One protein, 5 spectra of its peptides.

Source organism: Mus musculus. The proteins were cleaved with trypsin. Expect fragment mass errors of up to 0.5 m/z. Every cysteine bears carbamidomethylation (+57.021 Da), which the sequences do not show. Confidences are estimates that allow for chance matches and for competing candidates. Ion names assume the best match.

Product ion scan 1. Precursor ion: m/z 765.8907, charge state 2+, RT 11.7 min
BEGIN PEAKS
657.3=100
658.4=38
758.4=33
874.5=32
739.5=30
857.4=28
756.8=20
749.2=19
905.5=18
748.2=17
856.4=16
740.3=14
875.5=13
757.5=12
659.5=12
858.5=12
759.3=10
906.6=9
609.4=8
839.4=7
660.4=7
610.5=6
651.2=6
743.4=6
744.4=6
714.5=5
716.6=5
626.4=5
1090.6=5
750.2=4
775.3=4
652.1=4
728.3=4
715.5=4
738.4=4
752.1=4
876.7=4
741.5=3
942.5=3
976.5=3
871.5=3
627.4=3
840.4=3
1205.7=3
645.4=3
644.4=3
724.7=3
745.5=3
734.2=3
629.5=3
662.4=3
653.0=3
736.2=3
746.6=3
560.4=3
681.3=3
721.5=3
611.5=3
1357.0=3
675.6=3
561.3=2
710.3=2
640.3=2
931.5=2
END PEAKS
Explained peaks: {"560.4": "y4", "657.3": "y5 +P", "758.4": "y6 +T", "905.5": "y7 +F", "976.5": "y8 +A", "1090.6": "y9 +N", "1205.7": "y10 +D", "626.4": "b6", "874.5": "b8 +FT", "640.3": "y5-17", "609.4": "b6-17", "856.4": "b8-18", "857.4": "b8-17", "756.8": "precursor-18^2", "658.4": "y5 13C", "759.3": "y6 13C", "858.5": "b8-17 13C", "875.5": "b8 13C", "906.6": "y7 13C"}
ID: VLLDNAFTPPCQR
P(correct): 99%
Alternative assignments: none

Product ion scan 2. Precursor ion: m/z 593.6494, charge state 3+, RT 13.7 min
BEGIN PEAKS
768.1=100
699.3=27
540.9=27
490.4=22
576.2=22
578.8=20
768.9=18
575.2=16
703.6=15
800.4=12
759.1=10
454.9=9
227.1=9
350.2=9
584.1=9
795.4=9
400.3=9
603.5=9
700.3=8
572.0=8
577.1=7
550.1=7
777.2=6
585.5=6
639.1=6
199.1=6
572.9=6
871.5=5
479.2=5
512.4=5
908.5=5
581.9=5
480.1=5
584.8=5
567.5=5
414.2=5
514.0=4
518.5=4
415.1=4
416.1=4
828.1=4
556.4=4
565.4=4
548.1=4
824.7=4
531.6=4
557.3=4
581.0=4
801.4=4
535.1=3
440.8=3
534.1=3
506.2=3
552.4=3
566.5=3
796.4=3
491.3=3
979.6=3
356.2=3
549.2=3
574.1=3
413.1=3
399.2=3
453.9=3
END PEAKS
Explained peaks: {"699.3": "y6", "350.2": "y6^2", "800.4": "y7 +T", "871.5": "y8 +A", "227.1": "b2 +II", "356.2": "b3 +E", "556.4": "b5 +EA", "795.4": "b8 +PAA", "908.5": "b9 +I", "454.9": "b9^2", "979.6": "b10 +A", "490.4": "b10^2", "540.9": "b11^2 +T", "414.2": "y3-18", "603.5": "y12-18^2", "703.6": "y14-18^2", "768.1": "y15-18^2", "199.1": "a2", "700.3": "y6 13C", "796.4": "b8 13C", "801.4": "y7 13C"}
ID: IIEEAPAAIATPAVFEH
P(correct): 99%
Alternative assignments: none

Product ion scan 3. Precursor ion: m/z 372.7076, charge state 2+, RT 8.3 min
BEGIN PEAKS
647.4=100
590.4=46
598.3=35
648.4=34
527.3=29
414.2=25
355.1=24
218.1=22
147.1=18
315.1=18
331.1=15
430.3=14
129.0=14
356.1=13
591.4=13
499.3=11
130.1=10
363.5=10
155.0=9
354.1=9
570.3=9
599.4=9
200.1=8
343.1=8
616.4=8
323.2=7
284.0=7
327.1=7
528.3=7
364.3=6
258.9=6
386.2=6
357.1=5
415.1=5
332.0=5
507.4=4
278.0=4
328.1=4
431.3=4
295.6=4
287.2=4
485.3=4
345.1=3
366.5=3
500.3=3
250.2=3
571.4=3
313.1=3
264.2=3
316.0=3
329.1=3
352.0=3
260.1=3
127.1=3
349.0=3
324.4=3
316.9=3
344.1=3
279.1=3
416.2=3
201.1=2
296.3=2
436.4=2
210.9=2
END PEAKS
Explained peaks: {"147.1": "y1 +K", "218.1": "y2 +A", "331.1": "y3 +I", "430.3": "y4 +V", "590.4": "y5 +C", "647.4": "y6 +G", "155.0": "b2 +PG", "315.1": "b3 +C", "414.2": "b4 +V", "527.3": "b5 +I", "598.3": "b6 +A", "129.0": "y1-18", "200.1": "y2-18", "127.1": "a2", "287.2": "a3", "386.2": "a4", "499.3": "a5", "570.3": "a6", "363.5": "precursor-18^2", "415.1": "b4 13C", "431.3": "y4 13C", "528.3": "b5 13C", "591.4": "y5 13C", "599.4": "b6 13C", "648.4": "y6 13C"}
ID: PGCVIAK
P(correct): 99%
Alternative assignments: none

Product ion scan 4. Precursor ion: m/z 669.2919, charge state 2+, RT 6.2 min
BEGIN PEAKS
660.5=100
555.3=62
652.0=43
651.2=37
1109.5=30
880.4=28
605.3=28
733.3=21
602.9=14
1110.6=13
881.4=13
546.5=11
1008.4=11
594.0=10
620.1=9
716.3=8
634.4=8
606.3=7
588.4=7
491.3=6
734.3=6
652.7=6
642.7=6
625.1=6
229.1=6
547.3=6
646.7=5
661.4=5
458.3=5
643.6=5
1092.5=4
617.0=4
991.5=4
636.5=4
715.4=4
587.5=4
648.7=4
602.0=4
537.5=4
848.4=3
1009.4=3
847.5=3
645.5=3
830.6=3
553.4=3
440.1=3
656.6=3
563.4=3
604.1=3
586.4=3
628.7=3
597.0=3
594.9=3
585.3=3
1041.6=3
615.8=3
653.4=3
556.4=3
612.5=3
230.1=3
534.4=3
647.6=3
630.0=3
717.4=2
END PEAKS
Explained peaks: {"491.3": "y4", "605.3": "y5 +N", "880.4": "y7 +FQ", "1008.4": "y8 +Q", "1109.5": "y9 +T", "555.3": "y9^2", "620.1": "y10^2 +E", "229.1": "b2 +VE", "458.3": "b4 +TQ", "847.5": "b7 +FQN", "1041.6": "b9 +GH", "602.9": "b10^2 +Y", "991.5": "y8-17", "1092.5": "y9-17", "546.5": "y9-18^2", "594.0": "b10-18^2", "733.3": "y6 or b6", "660.5": "precursor-18^2", "606.3": "y5 13C", "881.4": "y7 13C", "1009.4": "y8 13C", "1110.6": "y9 13C"}
ID: VETQFQNGHYD
P(correct): 99%
Alternative assignments: none

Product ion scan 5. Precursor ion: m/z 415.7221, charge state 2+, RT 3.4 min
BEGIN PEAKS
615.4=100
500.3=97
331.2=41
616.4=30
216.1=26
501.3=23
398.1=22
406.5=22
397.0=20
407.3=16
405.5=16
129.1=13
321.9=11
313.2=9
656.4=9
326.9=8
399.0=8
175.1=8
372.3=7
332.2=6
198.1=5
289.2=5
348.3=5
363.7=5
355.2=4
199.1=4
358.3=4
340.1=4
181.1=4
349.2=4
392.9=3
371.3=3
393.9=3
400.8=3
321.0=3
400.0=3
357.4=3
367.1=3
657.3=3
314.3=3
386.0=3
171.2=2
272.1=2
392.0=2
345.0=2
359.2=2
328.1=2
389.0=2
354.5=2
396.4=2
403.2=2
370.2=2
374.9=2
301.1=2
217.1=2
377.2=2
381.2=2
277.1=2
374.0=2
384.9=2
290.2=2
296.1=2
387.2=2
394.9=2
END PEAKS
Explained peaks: {"175.1": "y1 +R", "403.2": "y3 +ID", "500.3": "y4 +P", "615.4": "y5 +D", "216.1": "b2 +SK", "331.2": "b3 +D", "656.4": "b6 +PID", "272.1": "y2-18", "198.1": "b2-18", "313.2": "b3-18", "501.3": "y4 13C", "616.4": "y5 13C", "657.3": "b6 13C"}
ID: SKDPIDR
P(correct): 99%
Alternative assignments: none

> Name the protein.
Acetyl-CoA carboxylase 1 (Acaca, Q5SWU9).